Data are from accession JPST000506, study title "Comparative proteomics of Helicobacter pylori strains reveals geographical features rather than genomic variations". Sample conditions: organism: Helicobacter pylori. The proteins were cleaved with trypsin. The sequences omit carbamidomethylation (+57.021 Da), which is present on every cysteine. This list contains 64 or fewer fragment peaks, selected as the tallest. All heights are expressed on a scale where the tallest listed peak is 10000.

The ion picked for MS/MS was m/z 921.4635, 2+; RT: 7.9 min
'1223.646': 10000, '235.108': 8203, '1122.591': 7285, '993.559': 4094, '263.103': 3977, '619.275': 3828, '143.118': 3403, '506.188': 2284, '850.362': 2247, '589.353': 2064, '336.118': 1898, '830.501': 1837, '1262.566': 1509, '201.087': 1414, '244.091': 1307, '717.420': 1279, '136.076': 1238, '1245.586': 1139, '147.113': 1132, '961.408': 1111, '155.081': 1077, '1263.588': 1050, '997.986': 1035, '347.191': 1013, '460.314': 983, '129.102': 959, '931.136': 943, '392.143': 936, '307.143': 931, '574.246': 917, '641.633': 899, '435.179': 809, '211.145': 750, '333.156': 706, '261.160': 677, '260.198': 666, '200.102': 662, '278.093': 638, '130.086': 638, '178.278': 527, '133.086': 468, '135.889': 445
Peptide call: DFENLTEYLQESLLK
Reliability: confident
Modified residues: none
Elemental formula: C83H128N18O29
Calculated monoisotopic mass: 1840.9095 Da
Precursor error: +1.6 ppm
Share of listed intensity explained: 67%
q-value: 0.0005
Order not fixed by the main ion series: D1-F2, S12-L13
Peak labels:
y(1)	147.113
y(2)	260.198
y(4)	460.314
y(5)	589.353
y(6)	717.420
y(7)	830.501
y(8)	993.559
y(9)	1122.591
y(10)	1223.646
b(2)	263.103
b(3)	392.143
b(4)	506.188
b(5)	619.275
y(1)-H2O	129.102
y(1)-NH3	130.086
a(2)	235.108
int. EN	244.091
imm Y	136.076